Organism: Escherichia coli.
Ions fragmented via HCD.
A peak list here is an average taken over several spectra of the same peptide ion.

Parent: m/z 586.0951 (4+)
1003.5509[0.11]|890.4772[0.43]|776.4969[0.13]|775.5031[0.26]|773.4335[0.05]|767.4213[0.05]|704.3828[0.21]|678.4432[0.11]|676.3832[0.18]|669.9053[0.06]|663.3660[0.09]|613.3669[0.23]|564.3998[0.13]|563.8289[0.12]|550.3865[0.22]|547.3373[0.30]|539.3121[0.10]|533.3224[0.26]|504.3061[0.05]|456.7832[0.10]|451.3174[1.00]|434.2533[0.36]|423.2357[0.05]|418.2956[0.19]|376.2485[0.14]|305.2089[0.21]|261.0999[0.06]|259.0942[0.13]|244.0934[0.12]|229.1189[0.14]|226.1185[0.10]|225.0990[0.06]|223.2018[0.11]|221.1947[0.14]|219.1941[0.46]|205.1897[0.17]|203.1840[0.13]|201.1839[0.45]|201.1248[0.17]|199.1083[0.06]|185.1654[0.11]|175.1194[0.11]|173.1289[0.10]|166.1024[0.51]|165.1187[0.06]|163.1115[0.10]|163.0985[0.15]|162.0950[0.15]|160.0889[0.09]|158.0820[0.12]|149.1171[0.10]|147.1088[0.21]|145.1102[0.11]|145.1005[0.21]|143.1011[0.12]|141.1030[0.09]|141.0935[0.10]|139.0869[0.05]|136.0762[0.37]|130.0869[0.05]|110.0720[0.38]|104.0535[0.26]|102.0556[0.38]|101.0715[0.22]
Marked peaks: 451.3174 [y1], 550.3865 [y2], 678.4432 [y3], 775.5031 [y4], 456.7832 [y5^2], 563.8289 [y7^2], 613.3669 [y8^2], 669.9053 [y9^2], 418.2956 [b1], 533.3224 [b2], 890.4772 [b5], 1003.5509 [b6], 101.0715 [Q immonium], 102.0556 [E immonium], 110.0720 [H immonium], 305.2089 [intact tag], 776.4969 [y4 iso1]
Putative peptide: [iTRAQ8plex]-LDELDLIVVDHPQVK[iTRAQ8plex] (prob. 99%)
Modifications: an iTRAQ 8-plex tag on the N-terminus and an iTRAQ 8-plex tag on K15
Molecular formula: C92[13C]14H177N25[15N]2O31
Matched intensity: 38%
Source protein: Putative glucose-6-phosphate 1-epimerase (yeaD, P39173)
Residues: 23-37
Order not shown by the fragments: E3-D5, V9-D10